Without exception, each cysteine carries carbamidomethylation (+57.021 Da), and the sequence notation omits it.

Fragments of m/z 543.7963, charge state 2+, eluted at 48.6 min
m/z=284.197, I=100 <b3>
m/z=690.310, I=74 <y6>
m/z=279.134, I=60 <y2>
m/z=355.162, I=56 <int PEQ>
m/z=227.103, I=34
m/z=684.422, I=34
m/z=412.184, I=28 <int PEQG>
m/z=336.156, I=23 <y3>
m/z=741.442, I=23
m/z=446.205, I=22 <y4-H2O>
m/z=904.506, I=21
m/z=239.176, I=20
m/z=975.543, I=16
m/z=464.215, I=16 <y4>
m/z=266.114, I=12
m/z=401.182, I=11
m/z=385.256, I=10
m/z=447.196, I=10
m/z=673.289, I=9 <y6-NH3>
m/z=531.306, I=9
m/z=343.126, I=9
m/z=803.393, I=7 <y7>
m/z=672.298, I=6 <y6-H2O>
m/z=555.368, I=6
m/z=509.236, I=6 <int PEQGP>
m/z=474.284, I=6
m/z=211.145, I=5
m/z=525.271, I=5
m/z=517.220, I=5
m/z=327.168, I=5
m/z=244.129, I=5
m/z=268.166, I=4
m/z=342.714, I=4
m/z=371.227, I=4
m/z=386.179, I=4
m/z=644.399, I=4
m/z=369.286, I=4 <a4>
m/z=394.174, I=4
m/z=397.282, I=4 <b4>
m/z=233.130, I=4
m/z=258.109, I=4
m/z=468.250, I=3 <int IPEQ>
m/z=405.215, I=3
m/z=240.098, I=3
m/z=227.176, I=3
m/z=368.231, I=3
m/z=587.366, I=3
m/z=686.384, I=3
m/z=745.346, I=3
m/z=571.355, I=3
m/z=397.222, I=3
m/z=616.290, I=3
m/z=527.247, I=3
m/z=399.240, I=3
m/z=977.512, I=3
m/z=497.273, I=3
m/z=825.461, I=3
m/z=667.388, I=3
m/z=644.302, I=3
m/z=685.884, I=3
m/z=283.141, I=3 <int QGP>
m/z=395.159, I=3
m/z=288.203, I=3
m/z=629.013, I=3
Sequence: GLIIPEQGPY [99%]
PTMs: none
Elemental formula: C51H79N11O15
Calculated mass: 1085.5757 Da
Precursor mass error: +2.1 ppm
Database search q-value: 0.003
Source protein: Arylphorin (LOC113516268, Q24995)
Organism: Galleria mellonella
Peptide ends: one end was not made by the enzyme
Order not fixed by the main ion series: G1-I3, P5-E6, P9-Y10

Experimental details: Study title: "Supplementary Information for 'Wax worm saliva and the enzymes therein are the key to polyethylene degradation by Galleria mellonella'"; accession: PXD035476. Material from Galleria mellonella was analysed. The study asks whether wax worm (Galleria mellonella larva) saliva and its enzymes oxidize and depolymerize polyethylene. Saliva proteins were profiled by shotgun proteomics, and fractions from size exclusion and ion exchange chromatography were analysed to narrow down candidate oxidases. The sample: material: saliva; time: larva; medium: beeswax. The enzyme used for digestion was trypsin. Measurements were performed with Q Exactive HF as the instrument.